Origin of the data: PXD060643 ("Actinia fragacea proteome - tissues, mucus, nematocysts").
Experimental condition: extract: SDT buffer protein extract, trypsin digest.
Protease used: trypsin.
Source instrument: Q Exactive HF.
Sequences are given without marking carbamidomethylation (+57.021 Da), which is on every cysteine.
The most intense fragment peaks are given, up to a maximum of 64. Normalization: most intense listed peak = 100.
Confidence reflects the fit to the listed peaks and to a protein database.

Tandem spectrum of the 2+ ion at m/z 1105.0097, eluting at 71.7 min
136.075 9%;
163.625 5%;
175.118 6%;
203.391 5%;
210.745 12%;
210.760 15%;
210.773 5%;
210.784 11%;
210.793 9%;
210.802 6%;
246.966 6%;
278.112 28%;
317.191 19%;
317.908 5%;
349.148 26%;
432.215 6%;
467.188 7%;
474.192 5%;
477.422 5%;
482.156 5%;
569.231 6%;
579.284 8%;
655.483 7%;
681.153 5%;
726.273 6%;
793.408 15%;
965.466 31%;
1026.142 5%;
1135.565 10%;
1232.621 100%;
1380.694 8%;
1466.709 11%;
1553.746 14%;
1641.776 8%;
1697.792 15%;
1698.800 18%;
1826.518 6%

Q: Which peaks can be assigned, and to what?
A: 1232.621 [y12]; 965.466 [y9]; 278.112 [b2]; 349.148 [b3]; 317.191 [y3]; 1698.800 [y17 iso1]; 1697.792 [y17]; 793.408 [y7]; 1553.746 [y15]; 1466.709 [y14]; 1135.565 [y11]; 136.075 [imm. Y]; 579.284 [y5]; 175.118 [y1]; 432.215 [y4]; 569.231 [b5]; 726.273 [b7-17]

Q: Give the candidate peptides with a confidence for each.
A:
#1 YNAYGSSSFPGIGDTLFDAAR	confident

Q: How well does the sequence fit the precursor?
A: Expected m/z 1105.0135; deviation -3.4 ppm.

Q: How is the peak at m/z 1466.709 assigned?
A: At m/z 1466.709: y14, corresponding to the last 14 residues (SFPGIGDTLFDAAR), charge 1+.

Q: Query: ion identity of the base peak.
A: What appears at m/z 1232.621 is y12, namely the last 12 residues (PGIGDTLFDAAR), charge 1+.

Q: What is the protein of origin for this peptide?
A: glutamate carboxypeptidase II (LOC116287417, A0A6P8HBS9, Actinia tenebrosa), residues 712 to 732.